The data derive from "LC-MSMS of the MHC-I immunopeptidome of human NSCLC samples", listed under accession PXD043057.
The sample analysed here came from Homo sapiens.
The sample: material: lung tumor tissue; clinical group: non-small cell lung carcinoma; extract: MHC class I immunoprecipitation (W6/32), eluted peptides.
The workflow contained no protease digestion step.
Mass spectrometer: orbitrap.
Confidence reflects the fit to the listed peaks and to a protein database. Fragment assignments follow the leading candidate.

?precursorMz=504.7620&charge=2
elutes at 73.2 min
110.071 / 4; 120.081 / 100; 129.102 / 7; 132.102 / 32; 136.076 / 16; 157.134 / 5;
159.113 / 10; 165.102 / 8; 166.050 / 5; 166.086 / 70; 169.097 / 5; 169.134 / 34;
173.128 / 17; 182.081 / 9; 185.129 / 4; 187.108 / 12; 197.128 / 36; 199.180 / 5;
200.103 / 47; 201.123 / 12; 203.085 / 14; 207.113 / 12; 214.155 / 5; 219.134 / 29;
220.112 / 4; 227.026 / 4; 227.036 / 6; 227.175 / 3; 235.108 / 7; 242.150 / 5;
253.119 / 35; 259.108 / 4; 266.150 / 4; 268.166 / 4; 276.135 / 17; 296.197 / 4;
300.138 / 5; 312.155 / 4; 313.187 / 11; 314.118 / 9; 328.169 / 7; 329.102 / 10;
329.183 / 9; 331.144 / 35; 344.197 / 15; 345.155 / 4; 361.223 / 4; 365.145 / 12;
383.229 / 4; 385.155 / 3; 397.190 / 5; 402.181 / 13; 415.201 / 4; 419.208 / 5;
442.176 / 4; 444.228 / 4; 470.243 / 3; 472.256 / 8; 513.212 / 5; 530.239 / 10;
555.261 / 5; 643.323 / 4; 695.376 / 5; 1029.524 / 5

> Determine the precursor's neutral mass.
It is 1007.509 Da, since (m/z − 1.00728) × 2 gives that value.

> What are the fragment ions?
- 166.086: y1
- 253.119: y2
- 200.103: b2
- 331.144: b3
- 402.181: b4
- 530.239: b5
- 643.323: b6
- 235.108: y2-18
- 314.118: b3-17
- 385.155: b4-17
- 513.212: b5-17
- 173.128: internal LS-28
- 199.180: internal IL-28
- 201.123: internal LS
- 203.085: internal MA
- 214.155: internal QI-28
- 227.175: internal IL
- 242.150: internal QI
- 313.187: internal AQI
- 444.228: internal MAQI
- 120.081: Imm-F

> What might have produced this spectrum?
AQMAQILSF
Assignment confidence: near certain, 99%
Alternatives: none close